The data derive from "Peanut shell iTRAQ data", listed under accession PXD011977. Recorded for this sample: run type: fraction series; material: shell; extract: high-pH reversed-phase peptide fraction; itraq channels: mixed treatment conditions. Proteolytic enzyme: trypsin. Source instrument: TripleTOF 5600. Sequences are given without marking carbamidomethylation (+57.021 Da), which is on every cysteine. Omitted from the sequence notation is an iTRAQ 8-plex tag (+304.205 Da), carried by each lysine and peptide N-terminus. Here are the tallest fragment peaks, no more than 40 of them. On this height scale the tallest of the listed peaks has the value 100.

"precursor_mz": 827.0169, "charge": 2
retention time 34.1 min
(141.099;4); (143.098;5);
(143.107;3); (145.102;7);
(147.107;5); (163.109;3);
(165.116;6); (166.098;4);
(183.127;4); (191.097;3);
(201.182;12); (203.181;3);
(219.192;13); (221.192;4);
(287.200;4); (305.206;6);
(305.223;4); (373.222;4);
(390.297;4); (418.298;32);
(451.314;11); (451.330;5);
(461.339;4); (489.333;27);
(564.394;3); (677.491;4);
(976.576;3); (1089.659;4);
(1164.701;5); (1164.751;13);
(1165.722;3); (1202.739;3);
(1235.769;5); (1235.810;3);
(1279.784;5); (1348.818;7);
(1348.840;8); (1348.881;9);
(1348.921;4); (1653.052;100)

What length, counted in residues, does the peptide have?
It contains 10 residues.

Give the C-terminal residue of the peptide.
Lysine [K].

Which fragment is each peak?
390.297 (a1), 418.298 (b1), 451.314 (y1), 461.339 (a2), 489.333 (b2), 564.394 (y2), 677.491 (y3), 976.576 (b7), 1089.659 (b8), 1164.751 (y8), 1202.739 (b9), 1235.769 (y9), 1653.052 (parent)

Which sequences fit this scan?
* LAPSGFVLLK 0.99